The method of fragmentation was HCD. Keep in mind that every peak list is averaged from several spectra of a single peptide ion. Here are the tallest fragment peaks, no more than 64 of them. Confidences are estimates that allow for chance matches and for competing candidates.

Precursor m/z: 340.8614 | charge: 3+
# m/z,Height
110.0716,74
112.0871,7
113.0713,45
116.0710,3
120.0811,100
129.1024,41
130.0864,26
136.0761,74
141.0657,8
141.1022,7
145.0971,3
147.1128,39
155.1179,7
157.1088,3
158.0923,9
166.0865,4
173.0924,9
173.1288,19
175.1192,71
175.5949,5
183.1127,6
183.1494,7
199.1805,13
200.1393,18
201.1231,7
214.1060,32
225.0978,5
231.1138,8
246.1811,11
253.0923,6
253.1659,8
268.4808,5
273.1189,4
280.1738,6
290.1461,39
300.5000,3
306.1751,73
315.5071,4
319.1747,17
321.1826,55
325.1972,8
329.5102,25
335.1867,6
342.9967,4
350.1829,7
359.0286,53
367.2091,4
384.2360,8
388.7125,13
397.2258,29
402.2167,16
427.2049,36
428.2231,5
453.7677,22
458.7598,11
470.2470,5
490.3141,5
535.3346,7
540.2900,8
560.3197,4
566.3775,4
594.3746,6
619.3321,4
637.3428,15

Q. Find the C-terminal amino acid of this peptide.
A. R, arginine.

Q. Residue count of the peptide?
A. Its length is 8 residues.

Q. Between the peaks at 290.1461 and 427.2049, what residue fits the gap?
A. The observed gap, 137.0588, agrees with the residue mass of histidine (H), 137.0589.

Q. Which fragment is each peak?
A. {"y(1)": 175.1192, "y(2)": 290.1461, "y(3)": 427.2049, "y(3) 2+": 214.1060, "y(4)": 540.2900, "y(5)": 637.3428, "y(5) 2+": 319.1747, "y(6) 2+": 397.2258, "y(7) 2+": 453.7677, "b(3)": 384.2360, "b(5)": 594.3746, "y(1)-H2O": 157.1088, "y(1)-NH3": 158.0923, "y(2)-NH3": 273.1189, "y(5)-H2O": 619.3321, "y(6)-NH3 2+": 388.7125, "b(3)-NH3": 367.2091, "a(2)": 200.1393, "a(5)": 566.3775, "precursor-NH3 3+": 335.1867, "imm. H": 110.0716, "imm. R-NH3": 112.0871}

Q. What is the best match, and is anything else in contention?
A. NIRPLHDR
How sure: firm, 99%